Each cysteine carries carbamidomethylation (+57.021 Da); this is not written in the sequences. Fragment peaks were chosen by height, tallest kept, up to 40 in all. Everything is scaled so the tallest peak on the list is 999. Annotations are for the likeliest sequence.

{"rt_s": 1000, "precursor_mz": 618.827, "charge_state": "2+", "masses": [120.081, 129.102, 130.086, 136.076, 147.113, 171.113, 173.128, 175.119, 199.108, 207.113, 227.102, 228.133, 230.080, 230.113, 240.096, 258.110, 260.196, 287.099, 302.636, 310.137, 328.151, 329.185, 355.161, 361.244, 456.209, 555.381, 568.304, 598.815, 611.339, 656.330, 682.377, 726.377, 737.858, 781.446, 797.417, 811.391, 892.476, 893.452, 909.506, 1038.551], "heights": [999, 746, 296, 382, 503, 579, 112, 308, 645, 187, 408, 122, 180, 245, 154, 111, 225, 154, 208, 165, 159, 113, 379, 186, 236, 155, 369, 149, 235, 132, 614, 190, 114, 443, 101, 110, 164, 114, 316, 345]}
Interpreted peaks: {"129.102": "y1-18", "130.086": "y1-17", "136.076": "imm. Y", "147.113": "y1", "171.113": "a2", "199.108": "b2", "227.102": "int. PE", "228.133": "int. QV", "230.113": "int. EQ-28", "240.096": "int. EQ-18", "258.110": "int. EQ", "260.196": "y2", "310.137": "b3-18", "328.151": "b3", "355.161": "int. PEQ", "361.244": "y3", "456.209": "b4", "568.304": "y10^2", "611.339": "y5", "682.377": "y6", "781.446": "y7", "892.476": "y8-17", "909.506": "y8", "1038.551": "y9"}
Candidate: TPEQVASYTLK [0.99]
Bond coverage: 9 of 10
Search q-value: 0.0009
Protein's organism: Brachypodium distachyon
Neutral mass: 1235.639 Da

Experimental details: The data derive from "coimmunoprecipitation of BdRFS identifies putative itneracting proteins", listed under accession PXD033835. The material is from Brachypodium distachyon. Sample conditions: material: leaf; health: healthy; extract: co-immunoprecipitation eluate, in-gel trypsin digest. The enzyme used for digestion was trypsin. The peptide ions were fragmented by HCD; the mass spectrometer was Q Exactive HF.